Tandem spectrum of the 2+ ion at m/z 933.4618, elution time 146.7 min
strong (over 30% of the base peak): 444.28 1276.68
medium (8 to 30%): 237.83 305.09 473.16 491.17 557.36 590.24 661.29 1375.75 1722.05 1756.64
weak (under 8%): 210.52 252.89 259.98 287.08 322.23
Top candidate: [Carbamyl]-C[Carbamidomethyl]TWVASDFDALIPSLK (prob. 40%); or other (prob. 60%)
Identified fragments: 444.28 is y4, 557.36 is y5, 1276.68 is y12, 1375.75 is y13, 305.09 is b2, 491.17 is b3, 590.24 is b4, 661.29 is b5, 287.08 is b2-H2O, 473.16 is b3-H2O

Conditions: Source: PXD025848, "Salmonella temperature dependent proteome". Organism of origin: Salmonella enterica subsp. enterica serovar Typhimurium str. 14028S. Sample conditions: strain: 14028s (NCTC 12023); genotype: wild type; material: whole cell lysate; treatment: growth temperature 20 °C; medium: LB medium. Digestion was done with trypsin. MS used: Q Exactive.